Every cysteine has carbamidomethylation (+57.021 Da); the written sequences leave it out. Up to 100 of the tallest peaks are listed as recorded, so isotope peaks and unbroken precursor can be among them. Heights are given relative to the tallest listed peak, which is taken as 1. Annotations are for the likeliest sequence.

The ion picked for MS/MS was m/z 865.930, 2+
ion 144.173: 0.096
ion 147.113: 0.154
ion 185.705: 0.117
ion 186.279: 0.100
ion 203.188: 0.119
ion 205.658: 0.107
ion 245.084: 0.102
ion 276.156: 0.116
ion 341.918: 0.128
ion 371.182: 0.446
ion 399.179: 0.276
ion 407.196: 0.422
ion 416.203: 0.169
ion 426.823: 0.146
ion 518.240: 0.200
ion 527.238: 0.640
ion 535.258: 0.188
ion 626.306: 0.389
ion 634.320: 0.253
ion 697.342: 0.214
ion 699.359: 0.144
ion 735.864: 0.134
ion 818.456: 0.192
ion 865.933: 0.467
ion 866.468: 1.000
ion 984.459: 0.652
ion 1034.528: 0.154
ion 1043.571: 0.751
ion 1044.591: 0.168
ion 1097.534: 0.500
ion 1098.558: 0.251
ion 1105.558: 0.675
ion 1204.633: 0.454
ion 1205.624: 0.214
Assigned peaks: 147.113 y1, 276.156 y2, 371.182 a4, 399.179 b4, 407.196 y3, 527.238 b5, 535.258 y4, 626.306 b6, 634.320 y5, 697.342 b7, 818.456 y7, 865.933 parent²⁺, 984.459 b10, 1034.528 y9, 1097.534 b11, 1105.558 y10, 1204.633 y11
Peptide: GFGHQVATDALVQMEK - secure
PTMs: none
Monoisotopic mass: 1729.8458 Da
Intensity explained: 61%
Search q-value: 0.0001

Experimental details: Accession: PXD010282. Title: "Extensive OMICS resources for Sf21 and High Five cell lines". Species in the dataset: Spodoptera frugiperda and Trichoplusia ni. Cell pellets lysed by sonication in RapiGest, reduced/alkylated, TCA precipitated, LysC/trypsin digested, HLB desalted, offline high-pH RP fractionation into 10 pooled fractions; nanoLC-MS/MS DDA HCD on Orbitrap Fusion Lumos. Conditions of this sample: strain: High Five; material: cells; extract: tryptic peptides, high pH reversed-phase prefractionated; method: MaxQuant Andromeda peak list, HCD FTMS. Proteins were digested with trypsin. These are deconvoluted peaks, so an ion of higher charge, the precursor included, can appear at its 1+ m/z.